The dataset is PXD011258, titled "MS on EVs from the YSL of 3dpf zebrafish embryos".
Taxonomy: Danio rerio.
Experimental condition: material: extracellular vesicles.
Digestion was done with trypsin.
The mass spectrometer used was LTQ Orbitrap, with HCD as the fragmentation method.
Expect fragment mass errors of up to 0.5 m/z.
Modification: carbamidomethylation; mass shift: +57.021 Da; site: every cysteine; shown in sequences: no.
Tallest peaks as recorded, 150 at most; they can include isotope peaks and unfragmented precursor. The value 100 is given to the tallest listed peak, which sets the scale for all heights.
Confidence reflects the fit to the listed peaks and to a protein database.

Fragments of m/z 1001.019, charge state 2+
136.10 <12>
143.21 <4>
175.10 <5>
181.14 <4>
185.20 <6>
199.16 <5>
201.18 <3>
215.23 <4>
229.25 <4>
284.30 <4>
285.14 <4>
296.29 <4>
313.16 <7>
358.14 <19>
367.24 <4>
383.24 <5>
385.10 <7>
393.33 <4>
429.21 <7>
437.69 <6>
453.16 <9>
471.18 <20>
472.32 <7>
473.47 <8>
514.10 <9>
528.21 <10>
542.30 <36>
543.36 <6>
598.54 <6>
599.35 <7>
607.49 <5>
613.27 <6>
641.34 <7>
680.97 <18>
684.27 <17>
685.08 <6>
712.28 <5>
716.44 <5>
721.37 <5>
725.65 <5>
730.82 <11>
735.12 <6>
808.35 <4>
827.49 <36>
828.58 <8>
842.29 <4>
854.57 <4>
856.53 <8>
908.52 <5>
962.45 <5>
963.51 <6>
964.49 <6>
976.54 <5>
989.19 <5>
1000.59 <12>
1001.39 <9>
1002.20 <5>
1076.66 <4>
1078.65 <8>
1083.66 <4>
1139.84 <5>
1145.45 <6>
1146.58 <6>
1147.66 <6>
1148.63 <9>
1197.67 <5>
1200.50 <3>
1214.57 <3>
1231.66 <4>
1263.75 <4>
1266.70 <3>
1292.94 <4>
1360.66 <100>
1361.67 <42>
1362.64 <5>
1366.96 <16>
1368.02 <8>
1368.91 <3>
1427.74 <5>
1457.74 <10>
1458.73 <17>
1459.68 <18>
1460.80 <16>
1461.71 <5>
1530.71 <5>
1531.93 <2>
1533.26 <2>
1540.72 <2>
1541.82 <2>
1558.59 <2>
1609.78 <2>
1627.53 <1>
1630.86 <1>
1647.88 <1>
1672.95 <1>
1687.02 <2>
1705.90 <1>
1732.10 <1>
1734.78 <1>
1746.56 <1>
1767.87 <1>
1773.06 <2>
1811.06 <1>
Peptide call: DLELAVPGTYDPNQSIIR
Est. probability: 99%
Explained intensity: 50%
Backbone bonds with an ion: 7 of 17
Protein's organism: Danio rerio
Interpreted peaks: immonium Y = 136.10, y1 = 175.10, a2 = 201.18, b3 = 358.14, y3-H2O = 383.24, b4-H2O = 453.16, b4 = 471.18, b4 iso1 = 472.32, b5 = 542.30, b5 iso1 = 543.36, y5-NH3 = 599.35, a6 = 613.27, b6 = 641.34, y12++ = 680.97, y13++ = 730.82, y7 = 827.49, y7 iso1 = 828.58, a11 = 1146.58, y11 = 1263.75, y12 = 1360.66, y12 iso1 = 1361.67, y13 = 1459.68, y13 iso1 = 1460.80, y14 = 1530.71